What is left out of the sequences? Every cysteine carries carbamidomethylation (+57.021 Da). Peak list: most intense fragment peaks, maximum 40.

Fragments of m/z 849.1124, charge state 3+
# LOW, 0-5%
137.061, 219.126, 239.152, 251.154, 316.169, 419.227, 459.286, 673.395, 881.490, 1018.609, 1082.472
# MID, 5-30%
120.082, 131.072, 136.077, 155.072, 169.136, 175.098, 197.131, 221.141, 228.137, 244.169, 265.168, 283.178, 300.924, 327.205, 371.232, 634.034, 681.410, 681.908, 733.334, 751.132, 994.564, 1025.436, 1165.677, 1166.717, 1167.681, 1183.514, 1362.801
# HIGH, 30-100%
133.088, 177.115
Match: HLFYGDYEGTPGTLLTFFEIPK
ID confidence: good
Modifications: none
Formula: C123H173N25O34
Calculated mass: 2544.2577 Da
Matched intensity: 20%
Peak annotations: 120.082 (imm. F), 136.077 (imm. Y), 244.169 (y2), 251.154 (b2), 733.334 (b6), 881.490 (y7), 994.564 (y8), 1025.436 (b8), 1082.472 (b9), 1183.514 (b10), 1362.801 (y12)

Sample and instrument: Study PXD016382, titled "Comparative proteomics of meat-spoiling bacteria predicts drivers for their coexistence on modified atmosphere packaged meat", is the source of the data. The sample was digested using trypsin. Instrument = Q Exactive HF-X; fragmentation = HCD.